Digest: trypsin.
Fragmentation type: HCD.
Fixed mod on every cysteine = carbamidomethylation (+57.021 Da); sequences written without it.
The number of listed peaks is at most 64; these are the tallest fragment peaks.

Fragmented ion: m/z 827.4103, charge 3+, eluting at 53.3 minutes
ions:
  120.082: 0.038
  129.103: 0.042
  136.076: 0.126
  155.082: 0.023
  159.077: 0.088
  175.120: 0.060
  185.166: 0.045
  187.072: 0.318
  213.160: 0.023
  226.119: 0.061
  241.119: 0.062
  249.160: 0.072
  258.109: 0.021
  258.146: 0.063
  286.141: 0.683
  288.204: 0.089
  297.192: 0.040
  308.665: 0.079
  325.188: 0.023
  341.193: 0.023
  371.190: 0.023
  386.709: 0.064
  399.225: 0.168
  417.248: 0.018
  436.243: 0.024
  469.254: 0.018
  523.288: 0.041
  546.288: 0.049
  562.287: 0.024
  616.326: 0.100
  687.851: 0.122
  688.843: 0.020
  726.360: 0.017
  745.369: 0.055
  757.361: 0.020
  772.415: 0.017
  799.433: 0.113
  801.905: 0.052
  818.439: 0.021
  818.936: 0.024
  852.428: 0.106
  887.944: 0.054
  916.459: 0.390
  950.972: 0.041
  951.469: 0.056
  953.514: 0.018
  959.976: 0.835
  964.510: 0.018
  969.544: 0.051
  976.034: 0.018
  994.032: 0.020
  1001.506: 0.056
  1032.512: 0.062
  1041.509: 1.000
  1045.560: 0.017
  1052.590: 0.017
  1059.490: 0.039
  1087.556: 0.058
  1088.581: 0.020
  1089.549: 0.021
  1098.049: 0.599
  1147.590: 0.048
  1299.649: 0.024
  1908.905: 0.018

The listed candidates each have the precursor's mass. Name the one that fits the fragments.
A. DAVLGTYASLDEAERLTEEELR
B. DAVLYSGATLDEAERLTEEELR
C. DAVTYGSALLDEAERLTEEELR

Option B: DAVLYSGATLDEAERLTEEELR.

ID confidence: very strong
Assignments: 136.076 = imm. Y | 159.077 = a(2) | 175.120 = y(1) | 185.166 = internal VL-CO | 187.072 = b(2) | 213.160 = internal VL | 258.146 = a(3) | 286.141 = b(3) | 288.204 = y(2) | 399.225 = b(4) | 417.248 = y(3) | 523.288 = y(8)²⁺ | 546.288 = y(4) | 562.287 = b(5) | 687.851 = y(11)²⁺ | 745.369 = y(12)²⁺ | 801.905 = y(13)²⁺ | 852.428 = y(14)²⁺ | 887.944 = y(15)²⁺ | 916.459 = y(16)²⁺ | 950.972 = y(17)-H2O²⁺ | 951.469 = y(17)-NH3²⁺ | 959.976 = y(17)²⁺ | 1041.509 = y(18)²⁺ | 1045.560 = y(8) | 1098.049 = y(19)²⁺ | 1147.590 = y(20)²⁺